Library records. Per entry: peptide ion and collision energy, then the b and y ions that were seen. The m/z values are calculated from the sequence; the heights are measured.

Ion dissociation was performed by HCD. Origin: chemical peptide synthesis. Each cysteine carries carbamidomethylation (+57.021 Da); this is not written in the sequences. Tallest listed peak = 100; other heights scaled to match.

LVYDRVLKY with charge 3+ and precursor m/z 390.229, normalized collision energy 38
<pre>
182.081, 98 = y1
213.160, 19 = b2
310.176, 60 = y2
397.232, 13 = y6 2+
423.260, 5 = y3
478.764, 7 = y7 2+
647.351, 99 = b5
678.430, 24 = y5
746.420, 28 = b6
793.457, 100 = y6
956.520, 68 = y7
</pre>

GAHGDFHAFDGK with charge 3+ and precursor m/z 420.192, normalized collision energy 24
<pre>
129.066, 4 = b2
147.113, 7 = y1
204.134, 100 = y2
266.125, 19 = b3
269.137, 1 = y5 2+
319.161, 7 = y3
323.146, 2 = b4
337.666, 14 = y6 2+
361.654, 49 = b7 2+
397.172, 29 = b8 2+
411.201, 64 = y7 2+
438.173, 38 = b5
466.230, 18 = y4
468.714, 2 = y8 2+
470.707, 6 = b9 2+
497.225, 39 = y9 2+
528.220, 85 = b10 2+
537.267, 47 = y5
556.731, 11 = b11 2+
565.754, 32 = y10 2+
585.242, 10 = b6
674.326, 2 = y6
722.300, 3 = b7
793.338, 1 = b8
821.394, 1 = y7
936.421, 1 = y8
993.442, 1 = y9
</pre>

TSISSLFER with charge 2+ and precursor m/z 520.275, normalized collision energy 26
<pre>
175.119, 9 = y1
189.087, 28 = b2
302.171, 5 = b3
304.162, 4 = y2
389.203, 5 = b4
426.235, 7 = y7 2+
451.230, 11 = y3
564.314, 11 = y4
651.346, 26 = y5
738.378, 100 = y6
851.462, 48 = y7
938.494, 8 = y8
</pre>

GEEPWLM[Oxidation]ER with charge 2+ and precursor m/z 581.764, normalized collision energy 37
<pre>
175.119, 32 = y1
187.071, 100 = b2
282.644, 1 = y4 2+
304.162, 20 = y2
316.114, 6 = b3
375.684, 4 = y5 2+
413.167, 1 = b4
424.210, 53 = y6 2+
451.197, 41 = y3
564.281, 80 = y4
750.360, 67 = y5
847.413, 64 = y6
976.456, 6 = y7
</pre>

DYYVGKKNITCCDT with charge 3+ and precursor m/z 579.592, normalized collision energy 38
<pre>
120.066, 95 = y1
235.092, 14 = y2
279.098, 100 = b2
395.123, 12 = y3
442.161, 35 = b3
555.154, 5 = y4
591.811, 2 = b10 2+
598.774, 5 = y10 2+
648.308, 2 = y11 2+
729.839, 4 = y12 2+
854.441, 3 = b7
1081.568, 3 = b9
1196.540, 4 = y10
</pre>

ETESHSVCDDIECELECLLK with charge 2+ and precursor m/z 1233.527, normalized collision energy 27
<pre>
260.197, 36 = y2
533.312, 77 = y4
584.231, 51 = b5
662.354, 43 = y5
671.263, 95 = b6
770.332, 44 = b7
775.438, 28 = y6
930.362, 34 = b8
1010.445, 41 = y16 2+
1045.389, 60 = b9
1053.961, 50 = y17 2+
1064.511, 62 = y8
1160.474, 40 = b19 2+
1193.554, 38 = y9
1273.500, 44 = b11
1306.638, 36 = y10
1402.543, 50 = b12
1421.665, 69 = y11
1536.692, 39 = y12
1696.723, 100 = y13
1882.823, 51 = y15
</pre>

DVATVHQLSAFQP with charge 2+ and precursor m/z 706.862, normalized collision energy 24
<pre>
116.071, 99 = y1
215.103, 18 = b2
244.129, 20 = y2
286.140, 8 = b3
387.187, 6 = b4
391.198, 6 = y3
432.732, 3 = b8 2+
462.235, 3 = y4
476.248, 8 = b9 2+
511.767, 29 = b10 2+
549.267, 4 = y5
585.301, 37 = b11 2+
623.315, 5 = b6
649.330, 21 = b12 2+
751.373, 10 = b7
864.457, 41 = b8
927.468, 5 = y8
951.489, 31 = b9
1022.527, 100 = b10
1169.595, 71 = b11
1198.621, 3 = y11
1297.654, 61 = b12
</pre>

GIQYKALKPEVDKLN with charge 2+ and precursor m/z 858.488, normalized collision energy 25
<pre>
171.113, 1 = b2
246.145, 2 = y2
299.171, 13 = b3
374.240, 8 = y3
462.235, 6 = b4
489.267, 5 = y4
588.335, 2 = y5
590.330, 4 = b5
627.874, 2 = y11 2+
661.367, 12 = b6
709.406, 4 = y12 2+
735.919, 36 = b13 2+
773.435, 7 = y13 2+
774.451, 18 = b7
792.461, 100 = b14 2+
814.430, 26 = y7
902.546, 15 = b8
942.525, 8 = y8
1055.609, 8 = y9
1126.647, 10 = y10
1227.710, 3 = b11
1254.742, 3 = y11
1342.737, 5 = b12
1417.805, 2 = y12
</pre>